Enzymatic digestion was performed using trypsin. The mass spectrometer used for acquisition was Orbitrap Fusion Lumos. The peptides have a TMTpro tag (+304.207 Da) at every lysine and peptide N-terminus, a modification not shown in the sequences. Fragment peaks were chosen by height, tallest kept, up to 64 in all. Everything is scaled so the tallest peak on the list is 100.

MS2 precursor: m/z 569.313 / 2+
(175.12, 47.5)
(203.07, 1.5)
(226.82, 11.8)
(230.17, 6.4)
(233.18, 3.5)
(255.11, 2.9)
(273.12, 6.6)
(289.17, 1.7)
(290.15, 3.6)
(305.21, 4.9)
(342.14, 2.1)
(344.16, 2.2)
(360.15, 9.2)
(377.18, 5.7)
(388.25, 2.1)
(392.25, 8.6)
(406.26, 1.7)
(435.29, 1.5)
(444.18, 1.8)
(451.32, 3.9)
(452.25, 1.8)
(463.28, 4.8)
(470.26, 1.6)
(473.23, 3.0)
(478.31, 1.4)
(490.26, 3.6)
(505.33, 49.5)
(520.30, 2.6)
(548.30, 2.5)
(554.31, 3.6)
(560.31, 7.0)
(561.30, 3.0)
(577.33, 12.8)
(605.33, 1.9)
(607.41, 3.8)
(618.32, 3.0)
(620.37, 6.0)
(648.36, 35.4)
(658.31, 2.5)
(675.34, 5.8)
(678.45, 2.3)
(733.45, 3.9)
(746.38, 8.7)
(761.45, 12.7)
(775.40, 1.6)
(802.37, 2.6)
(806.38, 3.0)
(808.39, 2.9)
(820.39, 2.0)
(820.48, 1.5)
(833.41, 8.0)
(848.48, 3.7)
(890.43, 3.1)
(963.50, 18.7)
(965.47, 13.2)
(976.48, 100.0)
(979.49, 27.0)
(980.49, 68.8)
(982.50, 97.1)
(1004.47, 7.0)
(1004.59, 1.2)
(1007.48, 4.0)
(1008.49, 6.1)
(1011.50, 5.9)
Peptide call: SAGGALSDR - favoured, 70% or SAGGAISDR - outside chance, 30%
Measured neutral mass: 1136.611 Da
Peak identities for the leading candidate:
  175.12 y1 +R
  290.15 y2 +D
  377.18 y3 +S
  490.26 y4 +L
  561.30 y5 +A
  618.32 y6 +G
  675.34 y7 +G
  746.38 y8 +A
  392.25 b1 +S
  463.28 b2 +A
  520.30 b3 +G
  577.33 b4 +G
  648.36 b5 +A
  761.45 b6 +L
  848.48 b7 +S
  963.50 b8 +D
  273.12 y2-NH3
  360.15 y3-NH3
  473.23 y4-NH3
  658.31 y7-NH3
  435.29 a2
  620.37 a5
  733.45 a6
  820.48 a7
  560.31 precursor-H2O++
  305.21 intact tag